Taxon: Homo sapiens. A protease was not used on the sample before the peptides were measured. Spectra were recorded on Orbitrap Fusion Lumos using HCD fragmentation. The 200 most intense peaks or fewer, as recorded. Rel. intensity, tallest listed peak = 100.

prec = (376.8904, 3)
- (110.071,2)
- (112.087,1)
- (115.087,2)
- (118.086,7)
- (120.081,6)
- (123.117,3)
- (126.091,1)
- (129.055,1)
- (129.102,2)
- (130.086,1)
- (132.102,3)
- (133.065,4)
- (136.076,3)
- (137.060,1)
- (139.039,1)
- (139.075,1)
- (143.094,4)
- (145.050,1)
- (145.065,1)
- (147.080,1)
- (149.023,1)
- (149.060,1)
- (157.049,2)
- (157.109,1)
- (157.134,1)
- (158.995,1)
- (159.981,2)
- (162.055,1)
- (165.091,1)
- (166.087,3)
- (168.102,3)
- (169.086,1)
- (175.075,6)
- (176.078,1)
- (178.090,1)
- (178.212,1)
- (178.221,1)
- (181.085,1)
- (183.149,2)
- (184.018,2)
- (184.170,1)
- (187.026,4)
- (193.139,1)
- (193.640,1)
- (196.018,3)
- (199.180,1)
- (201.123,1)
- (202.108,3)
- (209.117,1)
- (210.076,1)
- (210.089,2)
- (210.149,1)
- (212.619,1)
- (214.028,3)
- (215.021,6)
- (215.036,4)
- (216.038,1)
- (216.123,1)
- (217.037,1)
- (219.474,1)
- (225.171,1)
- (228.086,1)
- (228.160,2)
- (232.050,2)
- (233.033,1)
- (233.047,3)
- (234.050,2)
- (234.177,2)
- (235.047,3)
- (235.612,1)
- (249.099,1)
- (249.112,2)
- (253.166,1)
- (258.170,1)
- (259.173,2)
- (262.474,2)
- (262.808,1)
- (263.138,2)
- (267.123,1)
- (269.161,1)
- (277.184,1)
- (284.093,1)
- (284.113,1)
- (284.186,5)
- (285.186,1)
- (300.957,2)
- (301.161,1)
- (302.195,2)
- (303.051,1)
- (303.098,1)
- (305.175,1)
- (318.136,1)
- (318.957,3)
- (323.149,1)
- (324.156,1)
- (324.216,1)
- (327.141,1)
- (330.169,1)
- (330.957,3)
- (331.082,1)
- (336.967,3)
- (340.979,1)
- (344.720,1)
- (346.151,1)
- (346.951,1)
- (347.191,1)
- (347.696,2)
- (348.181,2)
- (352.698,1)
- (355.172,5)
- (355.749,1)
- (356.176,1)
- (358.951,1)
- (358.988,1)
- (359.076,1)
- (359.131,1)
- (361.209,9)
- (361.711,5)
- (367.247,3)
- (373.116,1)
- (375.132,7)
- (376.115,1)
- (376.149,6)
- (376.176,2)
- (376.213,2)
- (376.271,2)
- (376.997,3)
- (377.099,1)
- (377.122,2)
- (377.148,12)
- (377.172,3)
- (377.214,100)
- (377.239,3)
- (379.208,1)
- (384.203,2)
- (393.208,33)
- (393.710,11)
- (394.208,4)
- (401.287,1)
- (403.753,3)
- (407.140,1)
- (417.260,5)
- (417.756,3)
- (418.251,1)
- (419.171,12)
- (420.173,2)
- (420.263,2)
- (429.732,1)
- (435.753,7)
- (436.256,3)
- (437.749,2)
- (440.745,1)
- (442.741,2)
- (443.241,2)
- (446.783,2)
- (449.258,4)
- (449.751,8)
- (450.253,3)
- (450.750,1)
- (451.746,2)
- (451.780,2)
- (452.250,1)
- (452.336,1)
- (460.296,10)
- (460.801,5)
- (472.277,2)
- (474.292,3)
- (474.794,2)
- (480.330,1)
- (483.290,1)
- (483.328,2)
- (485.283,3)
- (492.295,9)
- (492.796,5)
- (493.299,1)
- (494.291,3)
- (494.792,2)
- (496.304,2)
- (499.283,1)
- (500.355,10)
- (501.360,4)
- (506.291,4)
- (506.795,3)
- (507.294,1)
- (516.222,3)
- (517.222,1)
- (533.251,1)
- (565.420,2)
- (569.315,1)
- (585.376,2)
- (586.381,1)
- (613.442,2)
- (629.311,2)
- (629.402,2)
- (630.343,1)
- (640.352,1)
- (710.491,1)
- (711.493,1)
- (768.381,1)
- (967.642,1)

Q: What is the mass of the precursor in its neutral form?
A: 1127.649 Da = 3 × (m/z − 1.00728).

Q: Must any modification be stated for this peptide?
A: Yes, it has oxidation on M1.

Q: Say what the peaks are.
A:
ion	m/z
y1	118.086
y4	500.355
y5	613.442
y6	710.491
y6^2+	355.749
b3	419.171
b3^2+	210.089
b4	516.222
b5	629.311
b6^2+	393.208
b7^2+	449.751
b8^2+	506.291
y4-NH3	483.328
b3-CH4SO	355.172
b6-NH3	768.381
b6-H2O^2+	384.203
b7-H2O^2+	440.745
int(PIR)	367.247
int(PIRI)	480.330
Imm-R-NH3	112.087
b3-CH4SO iso1	356.176
b6^2+ iso1	393.710
b6^2+ iso2	394.208
b3 iso1	420.173
b7^2+ iso1	450.253
y4 iso1	501.360
b8^2+ iso1	506.795
b8^2+ iso2	507.294
b4 iso1	517.222
y6 iso1	711.493

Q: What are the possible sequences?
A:
  M(+15.99)RDPIRILV: 0.99

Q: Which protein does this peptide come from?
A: Eukaryotic initiation factor 4A-I (EIF4A1, P60842), residues 228 to 236 (not unique: other genes encoding it, 1).

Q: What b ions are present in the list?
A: b3, b4, b5, b6, b7 and b8.

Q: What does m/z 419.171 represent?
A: The ion at m/z 419.171 is b3, corresponding to the first 3 residues (MRD), charge 1+.

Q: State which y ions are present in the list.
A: y1, y4, y5 and y6.